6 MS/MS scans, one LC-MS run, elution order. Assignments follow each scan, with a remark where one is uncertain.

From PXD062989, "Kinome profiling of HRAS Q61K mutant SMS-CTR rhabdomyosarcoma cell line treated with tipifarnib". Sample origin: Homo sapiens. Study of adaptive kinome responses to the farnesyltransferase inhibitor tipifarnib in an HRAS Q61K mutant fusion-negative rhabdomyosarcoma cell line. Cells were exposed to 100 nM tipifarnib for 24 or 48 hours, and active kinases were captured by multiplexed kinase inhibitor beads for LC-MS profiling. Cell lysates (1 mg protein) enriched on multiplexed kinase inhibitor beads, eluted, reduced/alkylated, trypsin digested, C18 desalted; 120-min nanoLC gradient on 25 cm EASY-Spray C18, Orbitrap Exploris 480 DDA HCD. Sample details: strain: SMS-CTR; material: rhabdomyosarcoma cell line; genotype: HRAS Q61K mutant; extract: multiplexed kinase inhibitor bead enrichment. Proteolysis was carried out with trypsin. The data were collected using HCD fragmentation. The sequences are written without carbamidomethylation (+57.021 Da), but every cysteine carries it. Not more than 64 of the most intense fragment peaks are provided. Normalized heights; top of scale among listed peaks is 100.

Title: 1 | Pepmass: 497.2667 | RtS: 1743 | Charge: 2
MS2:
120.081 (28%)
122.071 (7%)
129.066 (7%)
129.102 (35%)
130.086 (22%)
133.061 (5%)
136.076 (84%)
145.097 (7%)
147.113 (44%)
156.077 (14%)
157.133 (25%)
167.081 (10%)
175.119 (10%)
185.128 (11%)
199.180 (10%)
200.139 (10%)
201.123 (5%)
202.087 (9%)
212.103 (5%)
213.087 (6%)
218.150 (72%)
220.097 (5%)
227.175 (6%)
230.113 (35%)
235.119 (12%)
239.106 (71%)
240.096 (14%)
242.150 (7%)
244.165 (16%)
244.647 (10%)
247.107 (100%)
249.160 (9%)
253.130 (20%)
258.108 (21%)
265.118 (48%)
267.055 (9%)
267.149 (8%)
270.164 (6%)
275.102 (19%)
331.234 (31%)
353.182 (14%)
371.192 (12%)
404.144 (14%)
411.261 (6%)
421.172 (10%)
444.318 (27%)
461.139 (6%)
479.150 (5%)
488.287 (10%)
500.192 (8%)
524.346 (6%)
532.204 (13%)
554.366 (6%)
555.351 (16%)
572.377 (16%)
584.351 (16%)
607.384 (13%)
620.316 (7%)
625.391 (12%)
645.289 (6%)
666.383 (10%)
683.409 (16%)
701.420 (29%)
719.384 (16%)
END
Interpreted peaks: y1 +K at 147.113 | y2 +A at 218.150 | y3 +I at 331.234 | y4 +L at 444.318 | y5 +Q at 572.377 | y6 +E at 701.420 | y1-H2O at 129.102 | y1-NH3 at 130.086 | y2-H2O at 200.139 | y2-NH3 at 201.123 | y5-NH3 at 555.351 | y6-H2O at 683.409 | b2-H2O at 275.102 | b3-H2O at 404.144 | b4-H2O at 532.204 | b5-H2O at 645.289 | a2 at 265.118 | internal EQL-H2O at 353.182 | internal EQL at 371.192 | internal YEQ at 421.172 | imm. Y at 136.076
Interpretation: EYEQLIAK
Match confidence: firm
Other contenders: none in contention
Share of listed intensity explained: 47%
Bonds covered: 6 of 7

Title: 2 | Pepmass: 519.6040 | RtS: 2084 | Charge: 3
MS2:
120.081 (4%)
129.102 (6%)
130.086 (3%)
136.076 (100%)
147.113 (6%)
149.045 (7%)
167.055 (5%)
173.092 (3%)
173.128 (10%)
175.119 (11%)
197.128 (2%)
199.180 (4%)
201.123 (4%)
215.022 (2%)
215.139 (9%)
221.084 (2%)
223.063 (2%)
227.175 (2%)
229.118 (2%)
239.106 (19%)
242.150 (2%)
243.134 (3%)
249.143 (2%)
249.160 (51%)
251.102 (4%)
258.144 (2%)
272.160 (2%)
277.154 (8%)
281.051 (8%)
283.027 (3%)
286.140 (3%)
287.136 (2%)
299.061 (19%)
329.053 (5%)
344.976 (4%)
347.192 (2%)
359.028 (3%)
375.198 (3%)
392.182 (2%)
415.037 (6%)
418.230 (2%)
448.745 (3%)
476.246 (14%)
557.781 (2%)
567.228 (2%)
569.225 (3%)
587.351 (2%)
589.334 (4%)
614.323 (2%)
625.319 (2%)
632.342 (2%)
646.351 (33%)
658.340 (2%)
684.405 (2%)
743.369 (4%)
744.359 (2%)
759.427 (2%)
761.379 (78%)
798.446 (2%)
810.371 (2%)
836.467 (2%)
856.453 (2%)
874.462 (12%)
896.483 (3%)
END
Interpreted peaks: y1 +K at 147.113 | y3 +AE at 347.192 | y4 +A at 418.230 | y7 +DII at 759.427 | y8 +H at 896.483 | y8²⁺ at 448.745 | y10²⁺ +AM[Oxidation] at 557.781 | y11²⁺ +I at 614.323 | b2 +LE at 243.134 | y1-H2O at 129.102 | y1-NH3 at 130.086 | y2-H2O at 258.144 | a2 at 215.139
Interpretation: LESIAM[Oxidation]HDIIAAEK
Match confidence: good
Other contenders: none in contention
Share of listed intensity explained: 9%
Bonds covered: 8 of 13

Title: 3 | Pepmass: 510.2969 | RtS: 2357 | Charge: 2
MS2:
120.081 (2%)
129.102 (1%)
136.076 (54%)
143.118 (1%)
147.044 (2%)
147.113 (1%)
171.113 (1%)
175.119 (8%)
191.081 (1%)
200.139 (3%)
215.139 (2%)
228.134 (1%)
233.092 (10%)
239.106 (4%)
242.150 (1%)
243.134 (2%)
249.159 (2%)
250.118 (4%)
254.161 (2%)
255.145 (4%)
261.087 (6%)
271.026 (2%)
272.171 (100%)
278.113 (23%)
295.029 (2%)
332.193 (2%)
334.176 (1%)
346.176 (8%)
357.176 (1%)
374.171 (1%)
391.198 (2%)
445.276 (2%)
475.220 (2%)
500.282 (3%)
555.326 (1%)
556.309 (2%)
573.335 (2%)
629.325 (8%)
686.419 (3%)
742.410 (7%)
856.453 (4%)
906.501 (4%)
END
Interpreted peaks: y1 +K at 147.113 | y3 +GQ at 332.193 | y4 +L at 445.276 | y5 +Q at 573.335 | y6 +I at 686.419 | y8 +GY at 906.501 | b2 +LG at 171.113 | b3 +Y at 334.176 | y1-H2O at 129.102 | y5-NH3 at 556.309 | b8-NH3 at 856.453 | a2 at 143.118 | imm. Y at 136.076
Interpretation: LGYIQLGQK
Match confidence: firm
Other contenders: none in contention
Share of listed intensity explained: 27%
Bonds covered: 7 of 8

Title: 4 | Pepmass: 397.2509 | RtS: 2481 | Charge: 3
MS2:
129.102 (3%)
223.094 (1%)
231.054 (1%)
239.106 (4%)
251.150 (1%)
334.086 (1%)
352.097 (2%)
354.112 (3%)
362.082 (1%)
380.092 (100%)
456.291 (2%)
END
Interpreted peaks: y4 at 456.291 | b2 +IH at 251.150
Interpretation: IHLEIKPAIR
Match confidence: speculative
Other contenders: none in contention

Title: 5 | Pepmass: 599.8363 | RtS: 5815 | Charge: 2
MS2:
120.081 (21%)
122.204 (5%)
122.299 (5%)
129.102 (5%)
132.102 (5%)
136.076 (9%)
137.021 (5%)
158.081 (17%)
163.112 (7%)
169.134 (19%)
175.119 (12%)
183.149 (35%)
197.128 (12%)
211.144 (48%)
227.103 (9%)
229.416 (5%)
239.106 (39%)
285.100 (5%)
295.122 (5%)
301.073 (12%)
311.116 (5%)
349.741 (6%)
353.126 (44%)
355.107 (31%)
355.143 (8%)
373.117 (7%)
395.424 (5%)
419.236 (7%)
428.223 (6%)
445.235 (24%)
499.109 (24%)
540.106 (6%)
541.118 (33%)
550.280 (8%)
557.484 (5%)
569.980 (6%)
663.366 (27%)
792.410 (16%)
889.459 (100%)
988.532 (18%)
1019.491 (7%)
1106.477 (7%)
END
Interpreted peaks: y1 +R at 175.119 | y3 +PF at 419.236 | y4 +M at 550.280 | y5 +L at 663.366 | y6 +E at 792.410 | y7 +P at 889.459 | y7²⁺ at 445.235 | y8 +V at 988.532 | b2 +LP at 211.144 | a2 at 183.149 | internal PV-CO at 169.134 | internal PV at 197.128 | internal PE at 227.103 | imm. F at 120.081
Interpretation: LPVPELMPFR
Match confidence: firm
Other contenders: none in contention
Share of listed intensity explained: 52%
Bonds covered: 7 of 9

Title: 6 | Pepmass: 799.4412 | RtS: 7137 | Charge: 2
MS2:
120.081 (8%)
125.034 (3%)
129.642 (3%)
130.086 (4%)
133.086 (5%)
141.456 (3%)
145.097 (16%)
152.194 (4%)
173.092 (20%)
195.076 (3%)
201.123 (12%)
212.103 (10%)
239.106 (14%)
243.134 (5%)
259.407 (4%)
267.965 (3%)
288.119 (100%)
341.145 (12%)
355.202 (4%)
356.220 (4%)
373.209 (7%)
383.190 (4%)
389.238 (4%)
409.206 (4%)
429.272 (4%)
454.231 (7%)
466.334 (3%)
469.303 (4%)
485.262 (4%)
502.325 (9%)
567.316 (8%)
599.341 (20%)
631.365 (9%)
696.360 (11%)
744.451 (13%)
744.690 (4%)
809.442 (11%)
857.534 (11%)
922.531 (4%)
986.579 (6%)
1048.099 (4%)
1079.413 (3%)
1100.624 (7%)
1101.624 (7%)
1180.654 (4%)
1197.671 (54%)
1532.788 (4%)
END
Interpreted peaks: y3 +LEK at 389.238 | y4 +L at 502.325 | y5 +E at 631.365 | y6 +I at 744.451 | y7 +L at 857.534 | y7²⁺ at 429.272 | y8 +E at 986.579 | y9 +N at 1100.624 | y10 +P at 1197.671 | y10²⁺ at 599.341 | b2 +TA at 173.092 | b3 +D at 288.119 | y1-NH3 at 130.086 | y10-NH3 at 1180.654 | b4-H2O at 383.190 | a2 at 145.097 | internal PN at 212.103 | internal EL at 243.134 | internal PNE at 341.145 | internal ELI at 356.220 | internal LPNE at 454.231 | internal LIEL at 469.303 | internal ELIE at 485.262 | internal PNELI at 567.316 | internal PNELIE at 696.360 | y9+i at 1101.624
Interpretation: TADLPNELIELLEK
Match confidence: firm
Other contenders: none in contention
Share of listed intensity explained: 76%
Bonds covered: 10 of 13